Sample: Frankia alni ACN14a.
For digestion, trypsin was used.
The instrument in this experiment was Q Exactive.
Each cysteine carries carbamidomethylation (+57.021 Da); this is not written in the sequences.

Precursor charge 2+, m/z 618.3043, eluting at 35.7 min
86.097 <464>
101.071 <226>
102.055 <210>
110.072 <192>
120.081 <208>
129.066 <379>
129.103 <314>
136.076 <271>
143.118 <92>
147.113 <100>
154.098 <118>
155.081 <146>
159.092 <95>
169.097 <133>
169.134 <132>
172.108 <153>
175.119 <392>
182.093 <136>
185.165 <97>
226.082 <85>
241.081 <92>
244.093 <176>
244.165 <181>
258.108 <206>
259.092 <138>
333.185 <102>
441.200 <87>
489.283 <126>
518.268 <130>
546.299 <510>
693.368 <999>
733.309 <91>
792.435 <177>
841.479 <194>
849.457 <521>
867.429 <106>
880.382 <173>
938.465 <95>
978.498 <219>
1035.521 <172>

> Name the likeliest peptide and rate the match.
- GAEEGVFGGVSAR, high, 99%

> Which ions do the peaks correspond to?
- 693.368: y7
- 849.457: y9
- 546.299: y6
- 175.119: y1
- 129.066: b2
- 101.071: a2
- 978.498: y10
- 102.055: immonium E
- 120.081: immonium F
- 258.108: b3
- 792.435: y8
- 259.092: int. EE
- 489.283: y5
- 333.185: y3
- 241.081: int. EE-H2O

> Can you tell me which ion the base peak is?
That peak, m/z 693.368, is y7: the last 7 residues (FGGVSAR), charge 1+.